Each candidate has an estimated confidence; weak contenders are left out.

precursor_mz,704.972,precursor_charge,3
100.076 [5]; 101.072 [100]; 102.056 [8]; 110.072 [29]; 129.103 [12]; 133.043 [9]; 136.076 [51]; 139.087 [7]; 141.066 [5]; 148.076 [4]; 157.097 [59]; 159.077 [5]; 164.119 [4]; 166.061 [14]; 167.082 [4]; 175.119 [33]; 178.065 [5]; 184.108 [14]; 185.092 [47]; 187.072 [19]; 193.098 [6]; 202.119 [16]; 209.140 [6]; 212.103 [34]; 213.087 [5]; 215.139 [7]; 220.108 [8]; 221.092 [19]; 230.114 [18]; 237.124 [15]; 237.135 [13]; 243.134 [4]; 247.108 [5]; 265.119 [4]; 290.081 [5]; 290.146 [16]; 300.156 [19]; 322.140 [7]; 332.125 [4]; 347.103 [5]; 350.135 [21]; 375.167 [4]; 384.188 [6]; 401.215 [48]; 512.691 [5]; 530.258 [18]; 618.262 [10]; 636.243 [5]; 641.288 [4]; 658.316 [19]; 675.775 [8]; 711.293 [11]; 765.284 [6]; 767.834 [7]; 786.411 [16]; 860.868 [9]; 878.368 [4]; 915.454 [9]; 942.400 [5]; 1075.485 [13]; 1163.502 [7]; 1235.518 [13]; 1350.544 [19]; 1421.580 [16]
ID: (cam)-ATYGELADC(cam)C(cam)EKQEPER (confidence 70%)
Assigned peaks:
101.07 → a(1)
136.08 → Imm-Y
401.22 → y(3)
212.10 → b(2)-H2O
175.12 → y(1)
350.14 → YGE internal
221.09 → YG internal
658.32 → y(5)
1350.54 → y(10)
187.07 → GE internal
300.16 → GEL internal
230.11 → b(2)
530.26 → y(4)
1421.58 → y(11)
786.41 → y(6)
202.12 → a(2)
237.12 → TY-CO internal
1235.52 → y(9)
1075.49 → y(8)
711.29 → y(11)^2
618.26 → y(9)^2
915.45 → y(7)
133.04 → Imm-C(cam)
860.87 → y(14)^2
102.06 → Imm-E
675.78 → y(10)^2
322.14 → TYG internal
767.83 → y(12)^2
215.14 → EL-CO internal
384.19 → y(3)-NH3
193.10 → YG-CO internal
247.11 → TY-H2O internal
942.40 → y(15)^2
159.08 → GE-CO internal
290.08 → C(cam)E internal
347.10 → ADC(cam) internal
375.17 → b(3)-H2O
332.13 → YGE-H2O internal
641.29 → y(5)-NH3
243.13 → EL internal
265.12 → TY internal

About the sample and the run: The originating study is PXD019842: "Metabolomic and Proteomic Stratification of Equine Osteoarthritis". The specimen is from Equus caballus. Experimental condition: material: synovial fluid; extract: native (no depletion). The protease here was trypsin. The mass spectrometer was Q Exactive.